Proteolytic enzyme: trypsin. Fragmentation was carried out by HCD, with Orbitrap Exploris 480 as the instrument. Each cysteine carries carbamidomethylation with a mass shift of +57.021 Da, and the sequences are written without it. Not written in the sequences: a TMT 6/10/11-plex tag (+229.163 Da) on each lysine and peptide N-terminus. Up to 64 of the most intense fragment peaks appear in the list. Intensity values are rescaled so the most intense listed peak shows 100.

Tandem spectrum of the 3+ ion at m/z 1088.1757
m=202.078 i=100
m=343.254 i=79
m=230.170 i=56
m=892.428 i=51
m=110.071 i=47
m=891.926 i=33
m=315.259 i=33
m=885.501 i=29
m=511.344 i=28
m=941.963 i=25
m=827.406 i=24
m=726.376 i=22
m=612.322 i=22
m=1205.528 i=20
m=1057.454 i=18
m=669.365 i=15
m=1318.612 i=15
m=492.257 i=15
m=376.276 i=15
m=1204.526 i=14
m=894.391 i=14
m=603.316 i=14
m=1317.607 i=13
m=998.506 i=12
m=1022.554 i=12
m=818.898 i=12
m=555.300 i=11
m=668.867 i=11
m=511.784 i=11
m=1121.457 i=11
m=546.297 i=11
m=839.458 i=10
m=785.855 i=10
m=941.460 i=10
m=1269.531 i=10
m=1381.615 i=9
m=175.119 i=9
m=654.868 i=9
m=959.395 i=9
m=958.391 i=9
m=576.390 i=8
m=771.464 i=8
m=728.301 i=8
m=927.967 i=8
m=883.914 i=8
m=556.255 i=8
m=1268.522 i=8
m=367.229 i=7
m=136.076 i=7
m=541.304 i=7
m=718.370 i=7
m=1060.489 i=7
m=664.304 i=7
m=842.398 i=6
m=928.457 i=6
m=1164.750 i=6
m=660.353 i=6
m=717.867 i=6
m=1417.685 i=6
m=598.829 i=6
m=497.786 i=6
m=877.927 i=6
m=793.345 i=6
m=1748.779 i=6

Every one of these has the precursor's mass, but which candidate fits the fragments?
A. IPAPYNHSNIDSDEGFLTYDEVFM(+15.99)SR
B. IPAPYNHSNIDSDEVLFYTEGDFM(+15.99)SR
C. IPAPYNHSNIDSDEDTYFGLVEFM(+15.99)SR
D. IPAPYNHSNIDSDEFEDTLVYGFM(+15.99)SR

Candidate B: IPAPYNHSNIDSDEVLFYTEGDFM(+15.99)SR.

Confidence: 0.99
Fragment annotation:
  110.071 immonium H
  136.076 immonium Y
  175.119 y1
  230.170 intact tag
  315.259 a1
  343.254 b1
  492.257 y4-CH4SO
  511.344 b3
  511.784 b7^2
  546.297 b8-H2O^2
  555.300 b8^2
  556.255 y4
  603.316 b9-H2O^2
  612.322 b9^2
  660.353 b10-NH3^2
  664.304 y6-CH4SO
  668.867 b10^2
  669.365 b10^2 iso1
  717.867 b11-NH3^2
  718.370 b11-NH3^2 iso1
  726.376 b11^2
  728.301 y6
  771.464 b5
  793.345 y7-CH4SO
  818.898 b13-NH3^2
  827.406 b13^2
  885.501 b6
  891.926 b14^2
  892.428 b14^2 iso1
  894.391 y8-CH4SO
  941.460 b15^2
  958.391 y8
  959.395 y8 iso1
  1022.554 b7
  1057.454 y9-CH4SO
  1121.457 y9
  1204.526 y10-CH4SO
  1205.528 y10-CH4SO iso1
  1268.522 y10
  1269.531 y10 iso1
  1317.607 y11-CH4SO
  1318.612 y11-CH4SO iso1
  1381.615 y11